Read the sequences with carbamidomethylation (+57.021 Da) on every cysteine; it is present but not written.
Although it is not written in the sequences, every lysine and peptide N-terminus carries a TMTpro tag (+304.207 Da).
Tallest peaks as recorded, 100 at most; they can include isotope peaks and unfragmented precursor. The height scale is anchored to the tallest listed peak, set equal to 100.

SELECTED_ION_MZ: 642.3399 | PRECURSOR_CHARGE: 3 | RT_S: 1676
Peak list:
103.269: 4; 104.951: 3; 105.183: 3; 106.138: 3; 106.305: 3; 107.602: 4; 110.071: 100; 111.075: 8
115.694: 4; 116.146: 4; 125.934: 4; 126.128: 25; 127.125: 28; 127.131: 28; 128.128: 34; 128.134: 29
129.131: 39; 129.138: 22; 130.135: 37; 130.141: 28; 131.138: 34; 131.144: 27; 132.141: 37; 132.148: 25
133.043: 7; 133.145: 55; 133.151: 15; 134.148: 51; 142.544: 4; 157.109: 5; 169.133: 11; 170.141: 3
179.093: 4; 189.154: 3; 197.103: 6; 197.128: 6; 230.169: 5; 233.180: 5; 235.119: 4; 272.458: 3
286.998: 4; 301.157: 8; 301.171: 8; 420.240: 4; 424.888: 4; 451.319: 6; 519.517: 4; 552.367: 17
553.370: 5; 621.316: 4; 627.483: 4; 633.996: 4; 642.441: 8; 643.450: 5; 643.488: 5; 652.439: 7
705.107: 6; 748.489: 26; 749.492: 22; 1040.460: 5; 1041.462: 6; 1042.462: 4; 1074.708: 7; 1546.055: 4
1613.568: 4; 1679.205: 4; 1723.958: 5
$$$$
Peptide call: DNSTACSHPVTK
Confidence in the match: 0.99
Alternatives: none close
Mods: only the fixed ones
Monoisotopic mass: 1923.9970 Da
Precursor error: +0.5 ppm
Backbone bonds with an ion: 6 of 11
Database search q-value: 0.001
Protein: Zinc finger CCCH domain-containing protein 7A (ZC3H7A, Q8IWR0)
Species: Homo sapiens
Neutral mass: 1923.998 Da
Interpreted peaks: 110.071 = imm. H | 111.075 = imm. H iso1 | 126.128 = tag reporter | 127.125 = tag reporter | 127.131 = tag reporter | 128.128 = tag reporter | 128.134 = tag reporter | 129.131 = tag reporter | 129.138 = tag reporter | 130.135 = tag reporter | 130.141 = tag reporter | 131.138 = tag reporter | 131.144 = tag reporter | 132.141 = tag reporter | 132.148 = tag reporter | 133.043 = imm. C(cam) | 133.145 = tag reporter | 133.151 = tag reporter | 134.148 = tag reporter | 169.133 = PV-CO internal | 197.128 = PV internal | 235.119 = HP internal | 420.240 = b1 | 451.319 = y1 | 552.367 = y2 | 553.370 = y2 iso1 | 621.316 = b3 | 748.489 = y4 | 749.492 = y4 iso1 | 1040.460 = b7 | 1041.462 = b7 iso1 | 1042.462 = b7 iso2

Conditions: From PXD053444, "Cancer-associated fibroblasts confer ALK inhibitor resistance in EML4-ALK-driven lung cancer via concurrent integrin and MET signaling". Species sampled: Homo sapiens. Sample conditions: run type: fraction series; extract: whole proteome (no phospho-enrichment); tmt channels: vehicle (DMSO) or ALK inhibitor (AL1), monoculture or coculture with fibroblasts, 4 replicates each; fraction: 11. Digested with trypsin. Acquisition: HCD on Q Exactive.